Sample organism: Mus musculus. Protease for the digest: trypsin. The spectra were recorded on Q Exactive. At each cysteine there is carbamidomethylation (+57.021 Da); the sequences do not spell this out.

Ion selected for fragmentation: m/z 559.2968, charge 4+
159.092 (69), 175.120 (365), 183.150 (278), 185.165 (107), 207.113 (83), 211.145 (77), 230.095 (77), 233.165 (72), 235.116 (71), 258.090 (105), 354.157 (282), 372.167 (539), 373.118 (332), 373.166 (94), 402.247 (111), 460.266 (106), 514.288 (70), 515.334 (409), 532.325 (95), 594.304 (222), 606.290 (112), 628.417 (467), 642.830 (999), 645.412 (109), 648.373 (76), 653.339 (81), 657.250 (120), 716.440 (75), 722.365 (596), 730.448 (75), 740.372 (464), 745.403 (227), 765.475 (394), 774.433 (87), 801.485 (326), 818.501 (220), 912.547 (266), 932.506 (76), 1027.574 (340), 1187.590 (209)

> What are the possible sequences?
SFHPLASPLPCDFHLLNLR
Probability correct: 0.99

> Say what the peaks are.
642.830: y10^2 | 722.365: b7-H2O | 372.167: b3 | 628.417: y5 | 740.372: b7 | 515.334: y4 | 765.475: y6 | 175.120: y1 | 1027.574: y8 | 373.118: int. PCD | 354.157: b3-H2O | 183.150: int. PL-CO | 912.547: y7 | 594.304: y9^2 | 1187.590: y9 | 657.250: int. PCDFH | 402.247: y3 | 258.090: int. PC | 207.113: a2 | 653.339: b6 | 230.095: int. PC-CO | 211.145: int. PL | 932.506: b9-H2O | 235.116: b4^2 | 514.288: y8^2

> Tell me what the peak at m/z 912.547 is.
m/z 912.547 represents y7, namely the last 7 residues (FHLLNLR), charge 1+.

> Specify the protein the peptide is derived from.
Alpha-mannosidase 2x (Man2a2, Q8BRK9), residues 1043 to 1061.

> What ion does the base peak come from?
The annotation at m/z 642.830 is y10^2, which stands for the last 10 residues (PCDFHLLNLR), charge 2+.